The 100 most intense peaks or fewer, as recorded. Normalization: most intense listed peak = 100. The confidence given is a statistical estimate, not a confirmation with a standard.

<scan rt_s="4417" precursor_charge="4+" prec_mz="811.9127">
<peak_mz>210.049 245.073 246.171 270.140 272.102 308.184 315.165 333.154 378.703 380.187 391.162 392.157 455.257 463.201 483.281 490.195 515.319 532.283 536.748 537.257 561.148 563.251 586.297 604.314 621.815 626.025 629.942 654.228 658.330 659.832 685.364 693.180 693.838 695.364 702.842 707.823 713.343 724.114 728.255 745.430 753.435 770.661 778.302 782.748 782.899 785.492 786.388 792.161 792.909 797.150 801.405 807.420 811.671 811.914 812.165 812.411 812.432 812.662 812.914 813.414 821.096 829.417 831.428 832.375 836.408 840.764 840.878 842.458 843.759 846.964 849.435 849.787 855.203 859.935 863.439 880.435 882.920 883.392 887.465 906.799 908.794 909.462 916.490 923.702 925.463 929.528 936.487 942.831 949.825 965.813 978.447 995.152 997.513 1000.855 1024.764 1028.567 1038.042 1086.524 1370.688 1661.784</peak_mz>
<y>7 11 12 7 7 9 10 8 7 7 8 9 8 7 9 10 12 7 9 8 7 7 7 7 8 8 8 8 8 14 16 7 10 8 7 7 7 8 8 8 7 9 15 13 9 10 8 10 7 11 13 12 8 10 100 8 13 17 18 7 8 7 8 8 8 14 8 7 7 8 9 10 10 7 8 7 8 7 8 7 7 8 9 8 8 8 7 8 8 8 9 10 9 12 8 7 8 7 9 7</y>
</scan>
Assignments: 621.815: y11²⁺ | 1370.688: y12 | 792.909: y14²⁺ | 842.458: y15²⁺ | 1000.855: y26³⁺ | 245.073: b2 | 378.703: b6²⁺ | 586.297: b10²⁺ | 707.823: b12²⁺ | 863.439: b23³⁺ | 883.392: y8-NH3 | 807.420: precursor-H2O⁴⁺ | 811.914: precursor⁴⁺
Match: DEINKRTNAENEFVTIKKDVDGAYM(ox)TKV [fairly confident]
Mods: oxidation on M25; Mass error: +4.2 ppm; Share of listed intensity explained: 12%; Bonds covered: 9 of 27; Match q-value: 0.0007; Neutral mass: 3243.622 Da

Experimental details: rAAV preparations enriched with Urtica dioica lectin at protein level, optionally Asp-N digested and glycopeptides re-enriched with UDA; LC-MS/MS on timsTOF fleX for glycopeptide identification. Recorded for this sample: organism: adeno-associated virus (recombinant vector); material: purified recombinant AAV vector preparation. Proteolysis was carried out with Asp-N. Spectrometer: timsTOF fleX MALDI-2.